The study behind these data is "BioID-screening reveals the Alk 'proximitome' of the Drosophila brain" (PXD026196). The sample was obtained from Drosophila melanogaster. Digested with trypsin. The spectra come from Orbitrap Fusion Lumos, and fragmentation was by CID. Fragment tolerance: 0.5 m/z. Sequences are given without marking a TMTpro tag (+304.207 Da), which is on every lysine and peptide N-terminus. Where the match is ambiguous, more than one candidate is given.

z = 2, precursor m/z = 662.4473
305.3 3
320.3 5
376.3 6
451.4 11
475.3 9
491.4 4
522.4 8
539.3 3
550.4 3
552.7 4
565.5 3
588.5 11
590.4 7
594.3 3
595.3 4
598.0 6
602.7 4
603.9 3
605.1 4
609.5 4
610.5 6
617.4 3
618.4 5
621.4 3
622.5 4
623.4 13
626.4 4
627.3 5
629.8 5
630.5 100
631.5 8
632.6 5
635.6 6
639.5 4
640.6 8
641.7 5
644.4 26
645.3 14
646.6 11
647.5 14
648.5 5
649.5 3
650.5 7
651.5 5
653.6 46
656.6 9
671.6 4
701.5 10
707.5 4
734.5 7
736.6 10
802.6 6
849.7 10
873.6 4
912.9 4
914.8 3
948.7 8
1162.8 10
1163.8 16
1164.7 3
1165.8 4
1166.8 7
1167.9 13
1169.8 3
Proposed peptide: AVLLTAK
Certainty: 0.50
Other possibilities: AVIITAK 0.50
The I/L forms fit the peaks equally well.
Precursor neutral mass: 1322.880 Da
Peaks accounted for for the first candidate:
  653.6 parent-H2O²⁺
  623.4 y_3
  451.4 y_1
  588.5 b_3
  736.6 y_4
  701.5 b_4
  849.7 y_5
  475.3 b_2
  522.4 y_2
  948.7 y_6
  376.3 b_1
  802.6 b_5
  873.6 b_6